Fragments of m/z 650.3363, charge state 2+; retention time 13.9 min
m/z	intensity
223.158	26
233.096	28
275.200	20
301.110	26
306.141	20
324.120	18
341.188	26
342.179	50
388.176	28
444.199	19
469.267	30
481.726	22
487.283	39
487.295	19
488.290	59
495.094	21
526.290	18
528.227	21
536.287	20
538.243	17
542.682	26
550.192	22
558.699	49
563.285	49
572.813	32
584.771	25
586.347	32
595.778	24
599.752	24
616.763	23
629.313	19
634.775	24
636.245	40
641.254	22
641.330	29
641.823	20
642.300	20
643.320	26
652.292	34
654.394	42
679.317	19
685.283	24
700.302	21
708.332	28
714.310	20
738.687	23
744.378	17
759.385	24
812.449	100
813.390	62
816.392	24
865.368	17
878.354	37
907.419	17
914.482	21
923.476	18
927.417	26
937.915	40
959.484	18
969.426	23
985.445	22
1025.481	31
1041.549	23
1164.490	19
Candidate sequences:
  TEEKPEVPDKK, tentative, 55%
  other, tentative, 45%
Annotated peaks: 275.200 = y2; 469.267 = y4-H2O; 487.283 = y4; 526.290 = y9-H2O 2+; 586.347 = y5; 641.330 = precursor-H2O 2+; 641.823 = precursor-NH3 2+; 714.310 = b6; 812.449 = y7; 813.390 = b7; 1025.481 = b9

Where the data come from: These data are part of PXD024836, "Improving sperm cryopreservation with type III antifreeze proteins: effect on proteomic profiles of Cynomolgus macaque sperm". The sample: organism: Macaca fascicularis; material: sperm. Proteins were cut into peptides with trypsin. The mass spectrometer was timsTOF Pro.